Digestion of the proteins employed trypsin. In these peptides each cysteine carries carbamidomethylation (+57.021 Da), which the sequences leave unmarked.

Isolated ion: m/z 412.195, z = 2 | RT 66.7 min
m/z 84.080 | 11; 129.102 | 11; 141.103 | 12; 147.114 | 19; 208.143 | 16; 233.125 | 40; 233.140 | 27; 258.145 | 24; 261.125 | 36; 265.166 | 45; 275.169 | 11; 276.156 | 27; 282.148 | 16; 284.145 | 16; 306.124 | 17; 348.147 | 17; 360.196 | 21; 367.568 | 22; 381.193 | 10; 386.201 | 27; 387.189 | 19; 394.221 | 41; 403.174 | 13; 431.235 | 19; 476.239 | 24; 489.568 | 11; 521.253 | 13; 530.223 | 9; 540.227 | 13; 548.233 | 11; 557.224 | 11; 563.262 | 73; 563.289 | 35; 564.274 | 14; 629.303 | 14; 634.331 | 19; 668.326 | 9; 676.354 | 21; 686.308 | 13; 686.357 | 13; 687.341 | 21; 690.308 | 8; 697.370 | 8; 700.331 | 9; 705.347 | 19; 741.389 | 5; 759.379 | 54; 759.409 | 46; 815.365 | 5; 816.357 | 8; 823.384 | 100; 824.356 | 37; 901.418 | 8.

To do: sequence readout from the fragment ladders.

The precursor m/z of 412.195 at charge 2+ translates to a neutral mass of 822.375 Da.

y-ion ladder, read starting at the C-terminus, from H2O plus a proton (19.018):
y1 147.114: +128.096 = K
y2 276.156: +129.042 = E
y4 476.239: +200.083 = possibly A + E
y5 563.262: +87.023 = S
y6 676.354: +113.092 = L/I
Mass difference, last y ion to MH+: 147.03 = M(+15.99)

Reading the b ions from the N-terminus, with a proton (1.007) as the start:
b2 261.125: +260.118 = possibly L/I + M(+15.99), or P + Y
b ion 548.233: +287.108 = possibly T + W
The last b ion falls 257.14 short of MH+ minus water, which corresponds to possibly E + K, or R + T

So far the sequence reads M[Oxidation]LS<gap 200.083>EK, with masses in place of the unread parts. Leu and Ile weigh the same, so both are written L.

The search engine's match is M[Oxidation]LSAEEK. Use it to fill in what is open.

200.083 = AE (calculated 200.080)
Peptide mass: 822.379 Da (calculated).

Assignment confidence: 99%
Explained peaks: 84.080 -> immonium K-NH3 | 129.102 -> y1-H2O | 147.114 -> y1 | 258.145 -> y2-H2O | 261.125 -> b2 | 276.156 -> y2 | 387.189 -> y3-H2O | 476.239 -> y4 | 530.223 -> b5-H2O | 548.233 -> b5 | 563.262 -> y5 | 676.354 -> y6 | 823.384 -> precursor